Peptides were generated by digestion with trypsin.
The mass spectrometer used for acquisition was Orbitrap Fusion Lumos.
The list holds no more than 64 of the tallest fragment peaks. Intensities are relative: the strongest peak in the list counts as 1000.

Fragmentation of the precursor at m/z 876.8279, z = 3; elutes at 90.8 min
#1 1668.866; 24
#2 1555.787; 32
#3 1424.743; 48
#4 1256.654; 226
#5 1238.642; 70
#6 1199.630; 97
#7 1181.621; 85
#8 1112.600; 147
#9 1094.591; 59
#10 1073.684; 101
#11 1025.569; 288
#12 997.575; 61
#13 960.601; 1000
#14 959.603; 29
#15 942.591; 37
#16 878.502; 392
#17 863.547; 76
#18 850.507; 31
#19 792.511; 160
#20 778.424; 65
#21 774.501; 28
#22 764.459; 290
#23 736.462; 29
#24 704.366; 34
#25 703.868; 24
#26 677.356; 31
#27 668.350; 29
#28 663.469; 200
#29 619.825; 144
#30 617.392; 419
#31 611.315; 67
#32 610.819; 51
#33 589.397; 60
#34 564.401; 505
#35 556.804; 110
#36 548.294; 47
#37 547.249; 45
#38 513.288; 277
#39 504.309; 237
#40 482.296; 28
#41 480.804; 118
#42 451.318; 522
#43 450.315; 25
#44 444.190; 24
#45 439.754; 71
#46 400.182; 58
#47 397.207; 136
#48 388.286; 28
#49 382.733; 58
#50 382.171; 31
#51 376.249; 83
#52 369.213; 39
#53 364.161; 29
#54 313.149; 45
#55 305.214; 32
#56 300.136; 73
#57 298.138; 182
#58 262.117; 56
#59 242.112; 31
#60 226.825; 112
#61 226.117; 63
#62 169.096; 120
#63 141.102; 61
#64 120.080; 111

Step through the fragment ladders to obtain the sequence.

Charge 3+ and m/z 876.8279 put the neutral mass of the precursor at 2627.462 Da.

The y-ion series, read from the C-terminus, with a start of 19.018 (water plus a proton):
y1 451.318: +432.300 = K(+304.21)
y2 564.401: +113.083 = L/I
y3 663.469: +99.068 = V
y4 792.511: +129.042 = E
y5 863.547: +71.036 = A
y6 960.601: +97.054 = P
y7 1073.684: +113.083 = L/I
Beyond the last y ion, up to the whole peptide (MH+): 1554.79 = an unread stretch

b series (read from the N-terminus; start 1.007, a proton):
b1 376.249: +375.242 = A with the terminal +304.21
b2 504.309: +128.060 = Q
b3 617.392: +113.083 = L/I
b4 764.459: +147.067 = F
b5 878.502: +114.043 = N
b6 1025.569: +147.067 = F
b7 1112.600: +87.031 = S
b8 1199.630: +87.030 = S
b9 1256.654: +57.024 = G
b11 1424.743: +168.089 = possibly A + P (order not shown)
b12 1555.787: +131.044 = M
b13 1668.866: +113.079 = L/I

These steps get as far as (tmtpro)-AQLFNFSSG[gap 168.089]MLPAEVLK(tmtpro), leaving the gaps open. L = Leu or Ile.

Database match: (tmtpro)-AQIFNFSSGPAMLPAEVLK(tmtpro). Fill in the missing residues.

PA accounts for the 168.089 gap (calc. 168.090).
Calculated mass 2627.464 Da; observed 2627.462 Da.

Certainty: secure, 99%
Interpreted peaks: 960.601 (y6), 451.318 (y1), 564.401 (y2), 617.392 (b3), 878.502 (b5), 764.459 (b4), 1025.569 (b6), 504.309 (b2), 1256.654 (b9), 663.469 (y3), 298.138 (int. PAE), 792.511 (y4), 1112.600 (b7), 397.207 (int. PAEV), 169.096 (int. PA), 480.804 (y6^2), 120.080 (imm. F), 1073.684 (y7), 1199.630 (b8), 1181.621 (b8-H2O), 376.249 (b1), 863.547 (y5), 300.136 (int. PAM), 1238.642 (b9-H2O), 226.117 (int. GPA), 997.575 (a6), 141.102 (int. PA-CO), 589.397 (a3), 1094.591 (b7-H2O), 262.117 (int. FN), 1424.743 (b11), 313.149 (int. SGPA), 942.591 (y6-H2O), 1555.787 (b12), 305.214 (whole tag), 850.507 (a5), 242.112 (int. SGP), 736.462 (a4), 774.501 (y4-H2O), 1668.866 (b13)